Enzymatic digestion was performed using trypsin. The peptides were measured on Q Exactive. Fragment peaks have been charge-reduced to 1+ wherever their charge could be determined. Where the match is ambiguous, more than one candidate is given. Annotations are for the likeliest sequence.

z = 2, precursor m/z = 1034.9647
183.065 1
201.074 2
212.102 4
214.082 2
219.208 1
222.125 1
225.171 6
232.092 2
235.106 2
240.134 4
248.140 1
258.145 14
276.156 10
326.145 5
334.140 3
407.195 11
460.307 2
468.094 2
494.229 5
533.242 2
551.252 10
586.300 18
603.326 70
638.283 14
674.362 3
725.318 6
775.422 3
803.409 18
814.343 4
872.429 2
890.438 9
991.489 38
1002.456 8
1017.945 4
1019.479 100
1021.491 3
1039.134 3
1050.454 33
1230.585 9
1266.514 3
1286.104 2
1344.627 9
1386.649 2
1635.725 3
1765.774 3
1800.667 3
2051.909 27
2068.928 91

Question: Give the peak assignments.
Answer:
276.156  y2
407.195  y3
494.229  y4
551.252  y5
638.283  y6
725.318  y7
1050.454  y10
1266.514  y12
603.326  b5
674.362  b6
803.409  b7
890.438  b8
1019.479  b9
1230.585  b11
1344.627  b12
258.145  y2-H2O
533.242  y5-H2O
586.300  b5-NH3
872.429  b8-H2O
1002.456  b9-NH3
991.489  a9
2068.928  precursor
212.102  internal PN
214.082  internal SSG-H2O
232.092  internal SSG
326.145  internal PNN
334.140  internal AFD

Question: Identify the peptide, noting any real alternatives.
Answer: RIAFDAESEPNNSSGSMEK (confident)

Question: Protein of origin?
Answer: Engulfment and cell motility protein 1 (ELMO1, Q92556), residues 329 to 347.

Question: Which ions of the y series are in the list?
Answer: y2, y3, y4, y5, y6, y7, y10 and y12.

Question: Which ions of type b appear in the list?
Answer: b5, b6, b7, b8, b9, b11 and b12.